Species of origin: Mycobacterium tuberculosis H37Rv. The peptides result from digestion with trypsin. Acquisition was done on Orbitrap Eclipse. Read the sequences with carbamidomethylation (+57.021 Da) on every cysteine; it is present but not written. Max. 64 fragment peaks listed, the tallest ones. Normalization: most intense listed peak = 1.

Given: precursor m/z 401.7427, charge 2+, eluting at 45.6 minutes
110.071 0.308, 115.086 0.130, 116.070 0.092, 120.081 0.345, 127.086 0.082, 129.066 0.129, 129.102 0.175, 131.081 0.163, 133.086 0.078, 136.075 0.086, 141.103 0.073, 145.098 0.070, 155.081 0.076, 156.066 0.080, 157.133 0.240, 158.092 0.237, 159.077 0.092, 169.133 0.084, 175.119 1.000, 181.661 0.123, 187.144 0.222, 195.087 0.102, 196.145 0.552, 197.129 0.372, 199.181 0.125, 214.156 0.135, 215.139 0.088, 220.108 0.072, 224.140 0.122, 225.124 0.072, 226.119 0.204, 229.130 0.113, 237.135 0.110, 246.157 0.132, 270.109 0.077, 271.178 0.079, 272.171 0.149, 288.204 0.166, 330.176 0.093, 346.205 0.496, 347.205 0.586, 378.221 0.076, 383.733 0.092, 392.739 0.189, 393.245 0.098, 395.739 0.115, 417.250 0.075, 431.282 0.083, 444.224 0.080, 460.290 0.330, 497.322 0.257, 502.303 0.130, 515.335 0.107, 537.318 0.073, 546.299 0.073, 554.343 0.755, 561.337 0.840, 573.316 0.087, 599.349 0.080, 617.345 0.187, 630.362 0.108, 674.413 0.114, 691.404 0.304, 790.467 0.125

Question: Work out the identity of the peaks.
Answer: 158.092 = y1-NH3, 175.119 = y1, 214.156 = a2, 224.140 = b2-H2O, 225.124 = b2-NH3, 229.130 = y2-NH3, 246.157 = y2, 330.176 = y3-NH3, 347.205 = y3, 392.739 = precursor-H2O++, 460.290 = y4, 561.337 = y5

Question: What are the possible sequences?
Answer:
1) QLTLTAR (0.99)
Probable co-eluting peptide: APQFTGGGVVHGPKPR (4+, m/z 401.97): 272.171 = y2, 444.224 = b4, 497.322 = y4, 554.343 = y5, 691.404 = y6, 790.467 = y7